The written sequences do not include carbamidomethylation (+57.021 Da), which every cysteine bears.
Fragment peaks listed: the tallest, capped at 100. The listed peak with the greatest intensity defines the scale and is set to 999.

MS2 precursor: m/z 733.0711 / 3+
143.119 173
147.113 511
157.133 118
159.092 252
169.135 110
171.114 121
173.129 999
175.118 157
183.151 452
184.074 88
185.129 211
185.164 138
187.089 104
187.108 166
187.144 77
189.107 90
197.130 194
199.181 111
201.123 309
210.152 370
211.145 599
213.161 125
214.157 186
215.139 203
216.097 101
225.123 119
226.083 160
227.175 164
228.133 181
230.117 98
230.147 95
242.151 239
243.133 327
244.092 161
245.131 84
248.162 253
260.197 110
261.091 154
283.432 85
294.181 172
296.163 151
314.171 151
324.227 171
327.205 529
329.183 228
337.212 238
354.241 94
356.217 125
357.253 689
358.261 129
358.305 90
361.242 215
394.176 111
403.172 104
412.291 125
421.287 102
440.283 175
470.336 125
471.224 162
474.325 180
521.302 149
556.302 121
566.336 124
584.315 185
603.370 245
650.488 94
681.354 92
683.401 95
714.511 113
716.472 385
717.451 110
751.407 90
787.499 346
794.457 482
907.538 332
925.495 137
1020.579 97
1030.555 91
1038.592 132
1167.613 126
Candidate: LPLPLMELMENEALEILTK, probability 0.90
Modifications: none
Chemical formula: C99H169N21O30S2
Precursor mass error: +5.9 ppm
Share of listed intensity explained: 31%
Bond coverage: 13 of 18
Species: Homo sapiens
Fragment annotation: 147.113 is y1, 183.151 is a2, 211.145 is b2, 230.147 is y2-H2O, 248.162 is y2, 296.163 is internal EAL-H2O, 314.171 is internal EAL, 324.227 is b3, 356.217 is internal LEI, 361.242 is y3, 421.287 is b4, 474.325 is y4, 584.315 is internal PLMEL, 603.370 is y5, 787.499 is y7, 794.457 is b7, 907.538 is b8, 1020.579 is b9-H2O, 1038.592 is b9, 1167.613 is b10

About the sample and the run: Taxonomy: Homo sapiens. Sample details: material: spermatozoa; clinical group: healthy normozoospermic fertile. Proteins were cut into peptides with trypsin. Spectra from Q Exactive HF.